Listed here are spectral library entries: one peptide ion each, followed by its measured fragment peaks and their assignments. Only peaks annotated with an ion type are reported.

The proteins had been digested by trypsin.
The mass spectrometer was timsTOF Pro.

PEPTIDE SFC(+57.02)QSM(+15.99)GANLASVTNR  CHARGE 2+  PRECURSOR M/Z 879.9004
647.345 1000 y(6); 1524.684 987 y(14); 1002.534 808 y(10); 576.308 784 y(5); 874.471 700 y(8)
390.208 668 y(3); 1236.586 470 y(12); 1149.564 346 y(11); 1112.446 344 b(10); 395.134 309 b(3)
867.306 226 b(8)-H2O; 489.273 199 y(4); 610.233 199 b(5); 1183.476 198 b(11); 592.209 193 b(5)-H2O
760.436 182 y(7); 1165.495 171 b(11)-H2O; 1460.693 151 y(14)-CH4SO; 523.198 131 b(4); 376.125 123 internal-C(+57.02)QS
559.279 80 y(5)-NH3
Posterior probability: 99%